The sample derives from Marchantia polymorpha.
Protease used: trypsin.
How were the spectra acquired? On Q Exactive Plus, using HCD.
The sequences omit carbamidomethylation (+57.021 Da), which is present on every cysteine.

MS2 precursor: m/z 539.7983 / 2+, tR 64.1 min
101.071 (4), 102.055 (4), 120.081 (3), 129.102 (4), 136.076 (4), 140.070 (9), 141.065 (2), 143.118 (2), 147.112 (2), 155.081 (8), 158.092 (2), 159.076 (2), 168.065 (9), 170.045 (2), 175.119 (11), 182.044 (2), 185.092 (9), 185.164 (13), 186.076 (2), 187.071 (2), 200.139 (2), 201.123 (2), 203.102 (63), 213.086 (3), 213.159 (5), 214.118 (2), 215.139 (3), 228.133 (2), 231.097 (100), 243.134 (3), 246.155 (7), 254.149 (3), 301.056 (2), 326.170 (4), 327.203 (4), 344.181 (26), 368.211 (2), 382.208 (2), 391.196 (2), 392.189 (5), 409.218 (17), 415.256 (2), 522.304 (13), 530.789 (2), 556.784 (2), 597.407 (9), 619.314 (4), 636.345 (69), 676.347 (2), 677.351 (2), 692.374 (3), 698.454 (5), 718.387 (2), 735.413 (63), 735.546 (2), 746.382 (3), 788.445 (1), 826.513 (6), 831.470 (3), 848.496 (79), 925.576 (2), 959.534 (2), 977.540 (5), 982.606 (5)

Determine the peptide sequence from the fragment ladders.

The neutral mass calculated from the precursor m/z 539.7983 and charge 2+ is 1077.582 Da.

y ladder (C-terminus first), start = water + proton (19.018):
y1 175.119: +156.101 = R
y2 246.155: +71.036 = A
y3 409.218: +163.063 = Y
y4 522.304: +113.086 = L/I
y5 636.345: +114.041 = N
y6 735.413: +99.068 = V
y7 848.496: +113.083 = L/I
y8 977.540: +129.044 = E
From the last y ion up to MH+: 101.05 = T

b series, read from the N-terminus, starting from a proton (1.007):
b2 231.097: +230.090 = possibly E + T, or M + V
b3 344.181: +113.084 = L/I

Answer: the peptide is TELVNLYAR, with calculated mass 1077.582 Da. The masses do not tell L from I, so that choice is not read from the ladders.

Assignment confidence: almost certain
Annotated peaks: {"y(1)": 175.119, "y(2)": 246.155, "y(3)": 409.218, "y(4)": 522.304, "y(5)": 636.345, "y(6)": 735.413, "y(6) 2+": 368.211, "y(7)": 848.496, "y(8)": 977.540, "b(2)": 231.097, "b(3)": 344.181, "y(1)-NH3": 158.092, "y(3)-NH3": 392.189, "y(5)-NH3": 619.314, "y(6)-NH3": 718.387, "y(7)-NH3": 831.470, "y(8)-H2O": 959.534, "b(2)-H2O": 213.086, "b(3)-H2O": 326.170, "a(2)": 203.102, "parent-H2O 2+": 530.789, "int LV-CO": 185.164, "int NL-CO": 200.139, "int LV": 213.159, "int VN": 214.118, "int EL-CO": 215.139, "int NL": 228.133, "int EL": 243.134, "int LVN": 327.203, "int NLY": 391.196, "imm E": 102.055, "imm Y": 136.076}